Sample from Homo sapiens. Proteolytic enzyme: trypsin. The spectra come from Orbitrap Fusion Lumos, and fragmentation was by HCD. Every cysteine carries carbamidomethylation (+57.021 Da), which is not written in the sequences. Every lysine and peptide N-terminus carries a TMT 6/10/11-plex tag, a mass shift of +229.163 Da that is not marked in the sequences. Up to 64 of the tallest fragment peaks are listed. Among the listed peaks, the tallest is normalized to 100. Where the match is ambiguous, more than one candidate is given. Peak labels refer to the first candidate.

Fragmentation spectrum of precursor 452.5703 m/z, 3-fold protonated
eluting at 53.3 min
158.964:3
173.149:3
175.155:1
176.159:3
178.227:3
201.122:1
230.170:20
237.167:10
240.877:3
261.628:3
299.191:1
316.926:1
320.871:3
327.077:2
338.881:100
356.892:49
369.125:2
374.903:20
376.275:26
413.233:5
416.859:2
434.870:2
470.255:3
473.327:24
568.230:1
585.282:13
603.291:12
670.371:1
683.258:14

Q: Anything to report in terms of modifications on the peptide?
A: Yes, the peptide carries phosphorylation on S1.

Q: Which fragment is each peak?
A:
  376.28 y1
  473.33 y2
  237.17 y2 2+
  568.23 b3
  683.26 b4
  413.23 b2-H3PO4
  470.26 b3-H3PO4
  585.28 b4-H3PO4
  230.17 tag ion

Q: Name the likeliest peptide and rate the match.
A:
- S(ph)NGDLSPK, almost certain, 98%

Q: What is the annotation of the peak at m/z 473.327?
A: Ion y2 is the peak at m/z 473.327: the last 2 residues (PK), charge 1+.

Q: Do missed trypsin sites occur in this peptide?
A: No site was missed.

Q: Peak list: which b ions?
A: b3 and b4.